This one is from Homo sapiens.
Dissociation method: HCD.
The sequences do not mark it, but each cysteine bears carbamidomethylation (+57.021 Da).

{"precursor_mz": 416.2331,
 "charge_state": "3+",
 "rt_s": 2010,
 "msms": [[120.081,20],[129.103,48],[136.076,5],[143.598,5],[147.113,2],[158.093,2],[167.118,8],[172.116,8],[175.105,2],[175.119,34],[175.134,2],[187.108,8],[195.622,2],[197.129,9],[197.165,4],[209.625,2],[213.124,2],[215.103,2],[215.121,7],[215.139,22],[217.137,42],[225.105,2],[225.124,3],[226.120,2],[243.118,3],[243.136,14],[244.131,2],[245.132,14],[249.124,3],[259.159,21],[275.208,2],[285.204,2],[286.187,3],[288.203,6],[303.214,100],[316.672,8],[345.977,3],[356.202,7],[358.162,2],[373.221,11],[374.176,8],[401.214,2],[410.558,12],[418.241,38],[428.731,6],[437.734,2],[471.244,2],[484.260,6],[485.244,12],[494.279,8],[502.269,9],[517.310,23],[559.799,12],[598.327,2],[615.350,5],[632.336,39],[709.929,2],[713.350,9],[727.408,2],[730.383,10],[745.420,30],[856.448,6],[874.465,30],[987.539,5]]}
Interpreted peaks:
303.214 → y2
217.137 → int. ML-CO
632.336 → y5
418.241 → y3
175.119 → y1
745.420 → y6
874.465 → y7
517.310 → y4
215.139 → int. LE-CO
259.159 → y4^2+
243.136 → int. LE
245.132 → int. ML
410.558 → precursor-NH3^3+
485.244 → b4-NH3
559.799 → y9^2+
730.383 → b6
502.269 → b4
713.350 → b6-NH3
374.176 → int. MLE
494.279 → y8^2+
316.672 → y5^2+
187.108 → int. DV-CO
356.202 → b3-NH3
856.448 → y7-H2O
428.731 → y7-H2O^2+
484.260 → b4-H2O
615.350 → b5
987.539 → y8
143.598 → y2-NH3^2+
243.118 → b2-NH3
286.187 → y2-NH3
225.124 → int. LE-H2O
244.131 → int. DK
215.103 → int. DV
358.162 → int. ELD
158.093 → y1-NH3
209.625 → y3^2+
437.734 → y7^2+
471.244 → int. LELD
401.214 → y3-NH3
598.327 → b5-NH3
727.408 → y6-H2O
285.204 → y2-H2O
Call: KMLELDVDKR [99%]
Modifications: none
Error: +1.9 ppm
Bonds covered: 9 of 9
Source protein: Mitogen-activated protein kinase 13 (MAPK13, O15264)
Measured neutral mass: 1245.677 Da